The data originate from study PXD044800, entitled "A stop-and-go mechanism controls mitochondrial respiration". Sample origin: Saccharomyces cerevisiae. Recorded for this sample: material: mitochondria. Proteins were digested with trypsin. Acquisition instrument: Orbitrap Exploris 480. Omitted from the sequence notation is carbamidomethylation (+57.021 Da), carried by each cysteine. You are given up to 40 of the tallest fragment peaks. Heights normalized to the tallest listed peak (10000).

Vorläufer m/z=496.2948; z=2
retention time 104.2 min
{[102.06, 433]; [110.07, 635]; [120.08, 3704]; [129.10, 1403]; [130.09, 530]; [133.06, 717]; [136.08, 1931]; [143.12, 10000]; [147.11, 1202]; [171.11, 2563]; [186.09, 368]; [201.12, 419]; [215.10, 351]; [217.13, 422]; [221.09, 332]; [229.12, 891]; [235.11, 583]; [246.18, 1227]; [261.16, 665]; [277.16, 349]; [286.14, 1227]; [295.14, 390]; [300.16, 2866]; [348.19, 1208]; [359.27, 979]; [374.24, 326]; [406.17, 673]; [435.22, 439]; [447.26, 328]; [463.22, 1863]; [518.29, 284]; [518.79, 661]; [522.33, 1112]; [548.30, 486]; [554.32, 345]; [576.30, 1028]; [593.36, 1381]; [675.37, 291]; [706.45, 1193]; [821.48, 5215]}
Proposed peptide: AVN[+0.9840]LAYLVK [confident, 99%]
Molecular formula: C47H78N10O13
Calculated mass: 990.5750 Da
Matched intensity: 76%
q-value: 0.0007
Organism: Saccharomyces cerevisiae
Peak identities:
ion	m/z
a2	143.12
y7	821.48
int(N[+0.9840]LA)	300.16
b2	171.11
imm. Y	136.08
int(N[+0.9840]LAY)	463.22
y1-H2O	129.10
y5	593.36
y2	246.18
b3	286.14
int(LAY)	348.19
y1	147.11
y6	706.45
y4	522.33
y3	359.27
int(N[+0.9840]L)	229.12
int(AY)	235.11
y1-NH3	130.09
int(N[+0.9840]L-CO)	201.12
int(VN[+0.9840])	215.10
int(YL)	277.16
int(AYLV)	447.26